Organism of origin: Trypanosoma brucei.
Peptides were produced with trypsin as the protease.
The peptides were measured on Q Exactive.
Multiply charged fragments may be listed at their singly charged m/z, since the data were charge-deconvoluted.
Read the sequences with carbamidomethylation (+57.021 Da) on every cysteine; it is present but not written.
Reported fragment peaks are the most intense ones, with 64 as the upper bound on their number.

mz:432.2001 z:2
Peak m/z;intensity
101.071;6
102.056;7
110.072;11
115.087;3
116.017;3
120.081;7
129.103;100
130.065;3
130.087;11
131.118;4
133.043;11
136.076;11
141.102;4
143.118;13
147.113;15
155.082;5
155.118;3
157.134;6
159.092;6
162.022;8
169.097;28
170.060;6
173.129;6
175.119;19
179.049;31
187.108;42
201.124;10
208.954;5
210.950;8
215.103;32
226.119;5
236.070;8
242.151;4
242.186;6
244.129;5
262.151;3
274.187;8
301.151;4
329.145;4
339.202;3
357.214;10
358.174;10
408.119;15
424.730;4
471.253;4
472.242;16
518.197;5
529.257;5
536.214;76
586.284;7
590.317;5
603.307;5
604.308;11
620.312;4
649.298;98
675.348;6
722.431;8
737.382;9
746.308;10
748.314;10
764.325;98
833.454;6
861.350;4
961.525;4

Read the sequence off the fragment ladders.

For the precursor at m/z 432.2001 in charge state 2+, the neutral mass is 862.386 Da.

y series, C-terminal residue first, counted from water plus a proton (19.018):
y1 179.049: +160.031 = C(+57.02)
y2 236.070: +57.021 = G
y4 408.119: +172.049 = a gap that fits D + G (order open)
y5 536.214: +128.095 = K
y6 649.298: +113.084 = L/I
y7 764.325: +115.027 = D
Between the last y ion and the whole peptide (MH+): 99.07 = V

Sequence with mass gaps: VDLK(172.049 Da)GC. I and L are not distinguished.

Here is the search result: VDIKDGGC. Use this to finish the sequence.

172.049: DG, 172.048 by calculation
Peptide mass: 862.385 Da (calculated).

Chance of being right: 0.99
Fragment matches: 179.049 -> y1; 236.070 -> y2; 408.119 -> y4; 536.214 -> y5; 649.298 -> y6; 764.325 -> y7; 215.103 -> b2; 746.308 -> y7-H2O; 187.108 -> a2; 242.186 -> internal-IK; 244.129 -> internal-KD; 301.151 -> internal-KDG; 357.214 -> internal-DIK; 358.174 -> internal-KDGG; 472.242 -> internal-DIKD; 133.043 -> imm. C(cam)